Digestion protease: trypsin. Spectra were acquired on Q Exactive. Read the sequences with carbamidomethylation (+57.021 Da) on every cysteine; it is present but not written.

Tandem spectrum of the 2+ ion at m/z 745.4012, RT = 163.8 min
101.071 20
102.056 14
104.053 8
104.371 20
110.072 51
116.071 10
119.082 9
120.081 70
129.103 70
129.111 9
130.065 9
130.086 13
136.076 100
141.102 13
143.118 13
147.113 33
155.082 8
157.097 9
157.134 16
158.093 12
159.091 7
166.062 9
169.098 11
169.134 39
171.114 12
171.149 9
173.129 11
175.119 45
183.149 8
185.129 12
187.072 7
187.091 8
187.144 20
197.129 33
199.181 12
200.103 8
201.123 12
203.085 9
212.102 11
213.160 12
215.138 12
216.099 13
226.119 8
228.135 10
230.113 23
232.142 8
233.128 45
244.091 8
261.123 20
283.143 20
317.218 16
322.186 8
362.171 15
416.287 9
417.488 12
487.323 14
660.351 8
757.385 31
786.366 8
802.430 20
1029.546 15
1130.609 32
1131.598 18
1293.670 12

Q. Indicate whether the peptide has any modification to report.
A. Yes, it has deamidation on N8.

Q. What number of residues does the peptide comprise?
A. Residues: 15.

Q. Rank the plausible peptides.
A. VPYTGGLN[Deamidated]AEAVGLK, secure, 98%

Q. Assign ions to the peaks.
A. {"y1": 147.113, "y3": 317.218, "y4": 416.287, "y5": 487.323, "y8": 802.430, "y12": 1130.609, "y13": 1293.670, "b2": 197.129, "y1-H2O": 129.103, "y1-NH3": 130.086, "b8-NH3": 786.366, "a2": 169.134, "internal-TGG": 216.099, "internal-GGL": 228.135, "internal-PYT": 362.171, "imm(E)": 102.056, "imm(Y)": 136.076}

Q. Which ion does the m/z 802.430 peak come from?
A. The ion observed at m/z 802.430 is y8. It represents the last 8 residues (NAEAVGLK), charge 1+.

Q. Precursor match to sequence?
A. Theory gives m/z 745.3985; the error is then +3.6 ppm.